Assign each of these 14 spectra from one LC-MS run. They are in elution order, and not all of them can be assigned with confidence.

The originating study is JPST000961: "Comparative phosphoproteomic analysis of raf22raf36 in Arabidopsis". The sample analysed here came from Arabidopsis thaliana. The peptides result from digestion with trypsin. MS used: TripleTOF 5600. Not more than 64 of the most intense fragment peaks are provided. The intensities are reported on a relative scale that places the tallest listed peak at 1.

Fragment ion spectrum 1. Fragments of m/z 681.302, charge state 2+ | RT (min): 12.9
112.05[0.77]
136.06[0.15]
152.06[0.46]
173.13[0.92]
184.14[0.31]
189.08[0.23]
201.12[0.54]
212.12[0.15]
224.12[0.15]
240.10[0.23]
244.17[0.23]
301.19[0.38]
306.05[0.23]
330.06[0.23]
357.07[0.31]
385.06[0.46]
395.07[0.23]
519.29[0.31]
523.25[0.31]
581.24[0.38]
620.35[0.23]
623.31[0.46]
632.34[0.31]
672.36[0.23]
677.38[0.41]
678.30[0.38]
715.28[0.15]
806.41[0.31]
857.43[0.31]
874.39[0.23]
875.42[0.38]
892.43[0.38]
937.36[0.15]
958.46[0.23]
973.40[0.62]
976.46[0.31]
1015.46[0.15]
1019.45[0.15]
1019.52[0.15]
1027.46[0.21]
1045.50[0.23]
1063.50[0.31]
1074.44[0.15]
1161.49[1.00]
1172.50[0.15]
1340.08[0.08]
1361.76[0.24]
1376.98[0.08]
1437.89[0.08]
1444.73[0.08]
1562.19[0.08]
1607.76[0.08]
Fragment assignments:
244.17,y2
301.19,y3
519.29,y5
620.35,y6
806.41,y8
973.40,y9
1074.44,y10
1161.49,y11
581.24,y11++
201.12,b2
875.42,y9-H3PO4
976.46,y10-H3PO4
1063.50,y11-H3PO4
173.13,a2
Sequences that fit: {"TVSTS[Phospho]EGTFAGPK": "confident"}
Calculated mass: 1360.5912 Da
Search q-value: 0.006

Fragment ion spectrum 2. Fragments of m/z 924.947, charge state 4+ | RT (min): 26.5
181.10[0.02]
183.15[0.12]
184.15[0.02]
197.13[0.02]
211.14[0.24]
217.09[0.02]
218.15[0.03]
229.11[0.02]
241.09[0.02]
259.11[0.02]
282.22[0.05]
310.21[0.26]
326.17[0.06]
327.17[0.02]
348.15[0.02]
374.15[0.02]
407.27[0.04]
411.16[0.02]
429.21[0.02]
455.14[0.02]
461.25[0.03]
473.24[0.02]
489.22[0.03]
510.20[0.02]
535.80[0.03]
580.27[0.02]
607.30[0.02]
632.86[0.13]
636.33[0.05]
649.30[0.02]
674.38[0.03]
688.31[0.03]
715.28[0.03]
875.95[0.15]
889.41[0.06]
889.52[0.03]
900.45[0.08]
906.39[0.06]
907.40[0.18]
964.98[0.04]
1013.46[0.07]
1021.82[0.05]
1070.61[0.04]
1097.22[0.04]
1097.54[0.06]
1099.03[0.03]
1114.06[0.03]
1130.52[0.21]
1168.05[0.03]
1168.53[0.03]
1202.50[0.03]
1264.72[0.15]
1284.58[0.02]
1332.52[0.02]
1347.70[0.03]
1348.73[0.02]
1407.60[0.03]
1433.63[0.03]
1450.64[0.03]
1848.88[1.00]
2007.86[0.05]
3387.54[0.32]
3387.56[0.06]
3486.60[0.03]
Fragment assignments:
218.15,y2
636.33,y6
1070.61,y10
535.80,y10++
1264.72,y12
632.86,y12++
3387.56,y32
3486.60,y33
211.14,b2
310.21,b3
674.38,y13-H3PO4++
1114.06,y23-H3PO4++
1097.54,b10-H2O
1168.05,b23-H3PO4++
183.15,a2
282.22,a3
900.45,precursor-H3PO4++++
1848.88,precursor++
Sequences that fit: {"PLVPIDYSTEEQEAVAHGGSGNT[Phospho]PPHLALAAEFAK": "unlikely", "PLVPIDYSTEEQEAVAHGGS[Phospho]GNTPPHLALAAEFAK": "unlikely", "PLVPIDYS[Phospho]TEEQEAVAHGGSGNTPPHLALAAEFAK": "unlikely"}
The peaks do not settle the modification site.

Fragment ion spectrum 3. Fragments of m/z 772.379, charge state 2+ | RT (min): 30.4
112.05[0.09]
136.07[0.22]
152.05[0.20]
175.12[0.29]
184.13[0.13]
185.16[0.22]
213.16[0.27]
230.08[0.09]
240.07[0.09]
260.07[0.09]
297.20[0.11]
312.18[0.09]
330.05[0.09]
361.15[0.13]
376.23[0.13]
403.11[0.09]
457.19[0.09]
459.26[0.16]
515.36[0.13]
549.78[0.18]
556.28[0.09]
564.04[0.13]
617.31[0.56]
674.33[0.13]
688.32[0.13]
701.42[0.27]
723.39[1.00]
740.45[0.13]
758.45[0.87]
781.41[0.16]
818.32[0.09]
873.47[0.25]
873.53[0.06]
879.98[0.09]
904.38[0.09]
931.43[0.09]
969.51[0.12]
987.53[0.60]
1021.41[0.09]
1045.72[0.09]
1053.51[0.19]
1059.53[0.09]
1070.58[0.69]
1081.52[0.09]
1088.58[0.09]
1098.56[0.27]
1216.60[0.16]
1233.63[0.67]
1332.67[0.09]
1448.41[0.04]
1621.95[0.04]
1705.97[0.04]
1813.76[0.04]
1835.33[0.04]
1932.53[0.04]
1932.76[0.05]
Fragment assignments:
515.36,y5
701.42,y7
758.45,y8
873.47,y9
987.53,y10
213.16,b2
376.23,b3
740.45,y8-H2O
969.51,y10-H2O
1233.63,y12-H3PO4
617.31,y12-H3PO4++
1332.67,y13-H3PO4
459.26,b4-H3PO4
688.32,b6-H3PO4
931.43,b9-H3PO4
185.16,a2
723.39,precursor-H3PO4++
Sequences that fit: {"LVYT[Phospho]NDGGEIVKGV": "probable"}
Calculated mass: 1542.7331 Da
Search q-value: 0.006

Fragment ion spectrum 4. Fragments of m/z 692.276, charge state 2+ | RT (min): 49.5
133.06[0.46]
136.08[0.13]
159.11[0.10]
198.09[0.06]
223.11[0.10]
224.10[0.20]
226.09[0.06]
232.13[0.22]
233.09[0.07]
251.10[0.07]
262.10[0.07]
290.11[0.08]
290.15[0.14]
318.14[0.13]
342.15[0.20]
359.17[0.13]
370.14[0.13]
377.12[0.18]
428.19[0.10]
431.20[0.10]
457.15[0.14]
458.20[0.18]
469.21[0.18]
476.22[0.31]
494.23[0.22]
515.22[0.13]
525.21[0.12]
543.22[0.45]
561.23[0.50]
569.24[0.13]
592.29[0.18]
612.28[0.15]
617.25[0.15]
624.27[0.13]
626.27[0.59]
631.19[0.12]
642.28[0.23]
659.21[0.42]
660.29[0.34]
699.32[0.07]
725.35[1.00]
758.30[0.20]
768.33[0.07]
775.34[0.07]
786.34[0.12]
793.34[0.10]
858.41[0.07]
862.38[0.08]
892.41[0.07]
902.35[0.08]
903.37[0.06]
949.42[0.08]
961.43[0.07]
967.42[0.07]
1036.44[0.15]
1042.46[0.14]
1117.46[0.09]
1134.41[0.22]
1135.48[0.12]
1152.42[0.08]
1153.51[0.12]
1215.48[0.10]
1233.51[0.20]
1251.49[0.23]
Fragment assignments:
133.06,y1
232.13,y2
626.27,y6
725.35,y7
659.21,b6
902.35,b9
1152.42,b11
1251.49,b12
561.23,b6-H3PO4
660.29,b7-H3PO4
967.42,b10-H3PO4
1134.41,b11-H2O
1153.51,b12-H3PO4
223.11,internal SY-CO
251.10,internal SY
318.14,internal PGY
136.08,imm(Y)
Sequences that fit: {"SSS[Phospho]PGYVGSYSVN": "possible", "SS[Phospho]SPGYVGSYSVN": "unlikely", "S[Phospho]SSPGYVGSYSVN": "unlikely"}
The peaks do not settle the modification site.

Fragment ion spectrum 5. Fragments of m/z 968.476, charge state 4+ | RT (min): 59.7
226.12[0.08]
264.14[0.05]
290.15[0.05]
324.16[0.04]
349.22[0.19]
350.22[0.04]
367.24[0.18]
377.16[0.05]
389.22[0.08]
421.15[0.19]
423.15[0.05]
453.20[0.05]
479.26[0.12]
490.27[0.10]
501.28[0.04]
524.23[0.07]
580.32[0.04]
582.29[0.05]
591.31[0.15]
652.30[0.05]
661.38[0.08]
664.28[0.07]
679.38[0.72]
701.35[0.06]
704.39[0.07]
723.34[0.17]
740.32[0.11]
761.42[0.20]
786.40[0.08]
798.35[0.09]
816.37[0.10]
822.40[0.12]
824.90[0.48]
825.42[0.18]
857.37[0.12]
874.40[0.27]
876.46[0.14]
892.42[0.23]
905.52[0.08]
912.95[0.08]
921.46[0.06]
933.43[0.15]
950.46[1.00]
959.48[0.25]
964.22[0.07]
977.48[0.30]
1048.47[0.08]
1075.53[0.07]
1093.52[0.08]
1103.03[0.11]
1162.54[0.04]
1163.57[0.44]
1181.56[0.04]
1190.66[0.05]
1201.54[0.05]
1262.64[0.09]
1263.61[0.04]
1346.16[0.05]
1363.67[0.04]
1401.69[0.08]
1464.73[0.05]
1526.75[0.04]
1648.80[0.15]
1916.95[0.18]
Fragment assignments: -
Sequences that fit: unassigned

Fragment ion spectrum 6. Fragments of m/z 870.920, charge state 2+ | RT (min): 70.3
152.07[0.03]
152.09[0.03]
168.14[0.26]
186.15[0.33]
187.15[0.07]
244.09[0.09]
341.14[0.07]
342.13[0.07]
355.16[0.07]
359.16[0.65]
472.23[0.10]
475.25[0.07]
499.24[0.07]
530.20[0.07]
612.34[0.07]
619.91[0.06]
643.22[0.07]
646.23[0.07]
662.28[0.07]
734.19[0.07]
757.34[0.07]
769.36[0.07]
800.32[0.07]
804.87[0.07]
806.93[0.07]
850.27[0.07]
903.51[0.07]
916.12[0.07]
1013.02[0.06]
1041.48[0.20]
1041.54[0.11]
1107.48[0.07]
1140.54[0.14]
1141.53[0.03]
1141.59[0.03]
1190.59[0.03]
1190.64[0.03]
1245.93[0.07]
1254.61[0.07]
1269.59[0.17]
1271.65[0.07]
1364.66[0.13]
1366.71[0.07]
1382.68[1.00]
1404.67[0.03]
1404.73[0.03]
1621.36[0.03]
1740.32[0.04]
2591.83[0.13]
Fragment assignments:
359.16,y3
499.24,b4
612.34,b5
1041.48,b9
1140.54,b10
1269.59,b11
1382.68,b12
244.09,y2-H2O
342.13,y3-NH3
1364.66,b12-H2O
Sequences that fit: {"IQQEIQDGEVEIPEN": "probable"}
Calculated mass: 1739.8214 Da
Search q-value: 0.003

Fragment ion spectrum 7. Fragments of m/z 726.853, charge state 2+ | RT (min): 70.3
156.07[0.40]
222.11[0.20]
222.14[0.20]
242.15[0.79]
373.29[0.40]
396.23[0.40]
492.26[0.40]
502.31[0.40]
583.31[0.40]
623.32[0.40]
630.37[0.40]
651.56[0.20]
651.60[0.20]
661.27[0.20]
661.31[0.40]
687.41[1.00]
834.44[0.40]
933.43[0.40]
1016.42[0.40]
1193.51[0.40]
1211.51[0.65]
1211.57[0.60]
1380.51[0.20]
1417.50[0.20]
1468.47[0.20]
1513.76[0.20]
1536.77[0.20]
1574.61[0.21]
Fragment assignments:
373.29,y3
630.37,y6
687.41,y7
834.44,y8
1211.57,y11
242.15,b2
1193.51,b11
661.31,y12-H2O++
1016.42,b10-CH4SO
Sequences that fit: {"LQDDFM[Oxidation]GGAEIIK": "confident"}
Calculated mass: 1451.6966 Da
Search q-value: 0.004

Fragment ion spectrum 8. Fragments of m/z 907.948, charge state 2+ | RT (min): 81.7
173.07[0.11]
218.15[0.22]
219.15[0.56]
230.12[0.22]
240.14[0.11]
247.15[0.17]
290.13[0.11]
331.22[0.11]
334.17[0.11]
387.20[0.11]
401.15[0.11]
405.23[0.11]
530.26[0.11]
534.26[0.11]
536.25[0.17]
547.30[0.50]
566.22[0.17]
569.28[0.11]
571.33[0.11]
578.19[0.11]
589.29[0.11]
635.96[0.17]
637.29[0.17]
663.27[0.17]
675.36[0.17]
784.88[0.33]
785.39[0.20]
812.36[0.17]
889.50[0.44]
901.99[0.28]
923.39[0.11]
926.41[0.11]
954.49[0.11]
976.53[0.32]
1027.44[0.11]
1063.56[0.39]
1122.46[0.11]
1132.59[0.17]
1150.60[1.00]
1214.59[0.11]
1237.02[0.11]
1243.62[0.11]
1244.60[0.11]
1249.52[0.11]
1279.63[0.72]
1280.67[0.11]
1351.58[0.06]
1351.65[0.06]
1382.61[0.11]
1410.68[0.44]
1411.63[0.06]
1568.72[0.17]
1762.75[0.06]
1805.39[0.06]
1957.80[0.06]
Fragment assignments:
218.15,y2
547.30,y5
675.36,y6
889.50,y8
976.53,y9
1063.56,y10
1150.60,y11
1279.63,y12
1410.68,y13
1568.72,y15
784.88,y15++
247.15,b2
334.17,b3
536.25,b5
1027.44,b10
1132.59,y11-H2O
387.20,b4-H2O
219.15,a2
Sequences that fit: {"FVSAMESSSTIQSEIAK": "confident"}
Calculated mass: 1813.8768 Da
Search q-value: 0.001

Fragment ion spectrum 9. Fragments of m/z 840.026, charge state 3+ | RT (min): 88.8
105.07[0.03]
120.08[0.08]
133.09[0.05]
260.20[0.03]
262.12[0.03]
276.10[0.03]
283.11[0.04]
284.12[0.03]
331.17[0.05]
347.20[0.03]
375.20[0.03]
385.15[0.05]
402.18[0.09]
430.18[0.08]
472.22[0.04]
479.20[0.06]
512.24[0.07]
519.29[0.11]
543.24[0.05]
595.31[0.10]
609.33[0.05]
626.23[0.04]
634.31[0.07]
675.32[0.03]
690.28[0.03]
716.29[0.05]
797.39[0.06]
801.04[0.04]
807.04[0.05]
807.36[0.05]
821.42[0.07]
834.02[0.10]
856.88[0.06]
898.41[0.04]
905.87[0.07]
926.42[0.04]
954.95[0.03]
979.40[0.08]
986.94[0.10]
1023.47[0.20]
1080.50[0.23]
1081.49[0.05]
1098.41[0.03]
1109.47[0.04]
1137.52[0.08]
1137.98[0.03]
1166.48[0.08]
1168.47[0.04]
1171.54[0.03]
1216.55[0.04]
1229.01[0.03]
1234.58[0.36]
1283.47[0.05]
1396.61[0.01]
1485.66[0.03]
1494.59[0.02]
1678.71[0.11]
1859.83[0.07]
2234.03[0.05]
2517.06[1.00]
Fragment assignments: -
Sequences that fit: no peptide assigned

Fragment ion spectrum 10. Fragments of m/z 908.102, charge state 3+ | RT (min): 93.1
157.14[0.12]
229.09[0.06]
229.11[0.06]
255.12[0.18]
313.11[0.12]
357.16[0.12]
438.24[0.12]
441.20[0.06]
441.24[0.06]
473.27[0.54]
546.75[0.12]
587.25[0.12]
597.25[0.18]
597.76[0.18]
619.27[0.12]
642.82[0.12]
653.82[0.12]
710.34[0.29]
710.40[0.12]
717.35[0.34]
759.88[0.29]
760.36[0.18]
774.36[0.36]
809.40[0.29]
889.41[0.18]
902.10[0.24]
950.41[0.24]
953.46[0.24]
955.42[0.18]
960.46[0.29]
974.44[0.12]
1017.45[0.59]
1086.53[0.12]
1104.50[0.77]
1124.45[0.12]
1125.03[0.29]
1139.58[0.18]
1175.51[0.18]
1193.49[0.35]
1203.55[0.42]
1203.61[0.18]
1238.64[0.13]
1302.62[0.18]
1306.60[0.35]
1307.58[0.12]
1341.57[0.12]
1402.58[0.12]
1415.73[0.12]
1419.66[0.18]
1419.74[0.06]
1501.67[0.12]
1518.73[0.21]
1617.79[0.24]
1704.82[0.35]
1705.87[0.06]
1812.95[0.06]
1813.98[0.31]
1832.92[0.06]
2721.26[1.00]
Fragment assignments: -
Sequences that fit: unidentified

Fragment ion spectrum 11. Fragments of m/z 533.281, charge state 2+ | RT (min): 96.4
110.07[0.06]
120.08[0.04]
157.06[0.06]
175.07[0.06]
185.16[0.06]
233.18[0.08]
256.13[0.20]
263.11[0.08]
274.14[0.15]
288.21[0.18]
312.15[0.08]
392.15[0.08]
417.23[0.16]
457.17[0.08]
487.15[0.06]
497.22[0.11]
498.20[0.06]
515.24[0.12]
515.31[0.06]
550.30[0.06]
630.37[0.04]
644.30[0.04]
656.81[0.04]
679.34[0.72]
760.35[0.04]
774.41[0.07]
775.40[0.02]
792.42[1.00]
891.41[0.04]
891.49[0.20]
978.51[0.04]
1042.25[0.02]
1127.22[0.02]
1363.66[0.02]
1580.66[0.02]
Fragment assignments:
288.21,y2
679.34,y5
792.42,y6
891.49,y7
978.51,y8
175.07,b2
274.14,b3
515.24,y4-NH3
774.41,y6-H2O
775.40,y6-NH3
157.06,b2-H2O
256.13,b3-H2O
760.35,b7-H2O
392.15,internal FDE
120.08,imm(F)
Sequences that fit: {"SSVLFDELR": "confident"}
Calculated mass: 1064.5502 Da
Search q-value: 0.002

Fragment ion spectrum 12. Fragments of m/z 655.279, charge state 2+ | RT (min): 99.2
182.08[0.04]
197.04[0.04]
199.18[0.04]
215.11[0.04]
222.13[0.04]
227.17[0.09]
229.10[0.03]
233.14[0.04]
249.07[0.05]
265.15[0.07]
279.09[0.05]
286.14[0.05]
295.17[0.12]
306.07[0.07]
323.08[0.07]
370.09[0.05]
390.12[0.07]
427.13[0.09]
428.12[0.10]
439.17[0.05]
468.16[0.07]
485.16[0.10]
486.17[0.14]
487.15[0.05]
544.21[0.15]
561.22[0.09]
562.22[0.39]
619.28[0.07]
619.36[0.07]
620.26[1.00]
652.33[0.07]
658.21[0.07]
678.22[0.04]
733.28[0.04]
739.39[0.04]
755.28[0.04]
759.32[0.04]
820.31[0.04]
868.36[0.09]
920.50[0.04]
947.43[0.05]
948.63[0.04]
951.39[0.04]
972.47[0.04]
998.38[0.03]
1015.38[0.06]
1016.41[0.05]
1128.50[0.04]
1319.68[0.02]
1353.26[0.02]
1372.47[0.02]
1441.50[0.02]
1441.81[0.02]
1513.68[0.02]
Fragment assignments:
295.17,y2
652.33,y5
658.21,b6
755.28,b7
868.36,b8
1015.38,b9
1128.50,b10
951.39,b9-CH4SO
998.38,b9-NH3
Sequences that fit: {"NC[Carbamidomethyl]DPNGPLM[Oxidation]LY": "possible"}

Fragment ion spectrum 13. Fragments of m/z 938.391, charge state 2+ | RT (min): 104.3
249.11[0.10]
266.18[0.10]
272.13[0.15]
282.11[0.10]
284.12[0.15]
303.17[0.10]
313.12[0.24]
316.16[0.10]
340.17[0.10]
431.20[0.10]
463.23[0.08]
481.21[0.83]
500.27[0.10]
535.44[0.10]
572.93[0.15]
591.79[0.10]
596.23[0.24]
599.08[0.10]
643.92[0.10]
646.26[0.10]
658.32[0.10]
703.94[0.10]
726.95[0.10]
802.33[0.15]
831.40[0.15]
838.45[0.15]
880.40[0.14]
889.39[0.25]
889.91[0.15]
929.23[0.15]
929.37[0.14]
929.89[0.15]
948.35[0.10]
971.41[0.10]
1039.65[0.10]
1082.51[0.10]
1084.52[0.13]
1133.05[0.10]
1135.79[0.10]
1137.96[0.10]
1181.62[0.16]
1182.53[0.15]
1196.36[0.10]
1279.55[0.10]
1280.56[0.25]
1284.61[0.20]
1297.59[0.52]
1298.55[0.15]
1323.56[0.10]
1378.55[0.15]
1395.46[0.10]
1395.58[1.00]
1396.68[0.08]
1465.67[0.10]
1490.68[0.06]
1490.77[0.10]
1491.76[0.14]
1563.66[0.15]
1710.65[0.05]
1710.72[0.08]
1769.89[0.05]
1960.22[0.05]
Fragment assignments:
313.12,y2
481.21,y4
596.23,y5
802.33,b6
1280.56,b10
1395.58,b11
1563.66,b13
1710.72,b14
591.79,b10-H3PO4++
1297.59,b11-H3PO4
1378.55,b11-NH3
1465.67,b13-H3PO4
889.39,precursor-H3PO4++
929.37,precursor-H2O++
929.89,precursor-NH3++
284.12,internal DPA
316.16,internal PAF
Sequences that fit: {"RNS[Phospho]NHLDSYLDPAFM[Oxidation]": "possible", "RNSNHLDS[Phospho]YLDPAFM[Oxidation]": "unlikely"}
The peaks do not settle the modification site.

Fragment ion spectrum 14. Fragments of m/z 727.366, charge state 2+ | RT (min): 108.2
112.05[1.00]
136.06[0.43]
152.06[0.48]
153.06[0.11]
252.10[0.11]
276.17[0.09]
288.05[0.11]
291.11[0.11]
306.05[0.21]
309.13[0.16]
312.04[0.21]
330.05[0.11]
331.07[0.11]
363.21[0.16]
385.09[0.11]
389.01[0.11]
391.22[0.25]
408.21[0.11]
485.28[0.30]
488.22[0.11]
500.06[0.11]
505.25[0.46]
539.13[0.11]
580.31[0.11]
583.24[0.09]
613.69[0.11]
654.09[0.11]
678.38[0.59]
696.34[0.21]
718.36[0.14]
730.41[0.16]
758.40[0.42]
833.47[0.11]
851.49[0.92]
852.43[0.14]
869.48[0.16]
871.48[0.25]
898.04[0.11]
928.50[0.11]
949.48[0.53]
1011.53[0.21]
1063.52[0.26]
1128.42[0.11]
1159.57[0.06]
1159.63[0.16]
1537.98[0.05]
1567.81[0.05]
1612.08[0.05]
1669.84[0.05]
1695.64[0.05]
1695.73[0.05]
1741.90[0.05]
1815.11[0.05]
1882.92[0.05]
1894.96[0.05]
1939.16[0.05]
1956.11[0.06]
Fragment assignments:
583.24,y5
696.34,y6
852.43,y8
949.48,y9
1063.52,y10
391.22,b4
505.25,b5
758.40,b8
871.48,b9
928.50,b10
485.28,y5-H3PO4
851.49,y9-H3PO4
1159.63,y12-H3PO4
580.31,y12-H3PO4++
488.22,b5-NH3
1011.53,b11-H2O
678.38,precursor-H3PO4++
718.36,precursor-H2O++
309.13,internal GHN
Sequences that fit: {"PVGHNPGVIGTPT[Phospho]K": "likely", "PVGHNPGVIGT[Phospho]PTK": "unlikely"}
The peaks do not settle the modification site.